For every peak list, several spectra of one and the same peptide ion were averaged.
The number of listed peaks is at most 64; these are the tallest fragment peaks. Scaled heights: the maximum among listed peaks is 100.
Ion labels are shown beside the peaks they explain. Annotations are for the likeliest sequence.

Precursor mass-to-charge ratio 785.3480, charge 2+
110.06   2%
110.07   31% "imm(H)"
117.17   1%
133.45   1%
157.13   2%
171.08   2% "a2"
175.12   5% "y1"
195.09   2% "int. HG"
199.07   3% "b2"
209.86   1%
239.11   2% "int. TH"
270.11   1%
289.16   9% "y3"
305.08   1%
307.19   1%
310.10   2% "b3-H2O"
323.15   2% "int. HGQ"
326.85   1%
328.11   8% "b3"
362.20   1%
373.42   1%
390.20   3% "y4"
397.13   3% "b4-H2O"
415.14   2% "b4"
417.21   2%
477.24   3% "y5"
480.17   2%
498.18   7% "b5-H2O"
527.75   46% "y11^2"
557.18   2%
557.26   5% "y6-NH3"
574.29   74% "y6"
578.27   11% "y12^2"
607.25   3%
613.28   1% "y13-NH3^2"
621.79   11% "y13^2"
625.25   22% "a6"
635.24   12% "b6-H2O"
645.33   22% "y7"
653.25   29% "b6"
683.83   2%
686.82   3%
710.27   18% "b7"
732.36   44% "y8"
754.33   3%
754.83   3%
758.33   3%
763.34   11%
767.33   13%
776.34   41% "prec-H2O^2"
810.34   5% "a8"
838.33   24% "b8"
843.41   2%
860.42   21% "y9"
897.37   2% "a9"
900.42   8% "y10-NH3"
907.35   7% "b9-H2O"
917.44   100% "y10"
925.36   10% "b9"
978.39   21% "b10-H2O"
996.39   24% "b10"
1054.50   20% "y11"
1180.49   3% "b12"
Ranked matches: {"Q[Gln->pyro-Glu]SESTHGQSAPSTGGR": 0.99}
Modified residues: cyclisation to pyroglutamate on Q1; Intensity explained: 91%

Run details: The origin of the sample is Escherichia coli. Fragmentation type: HCD.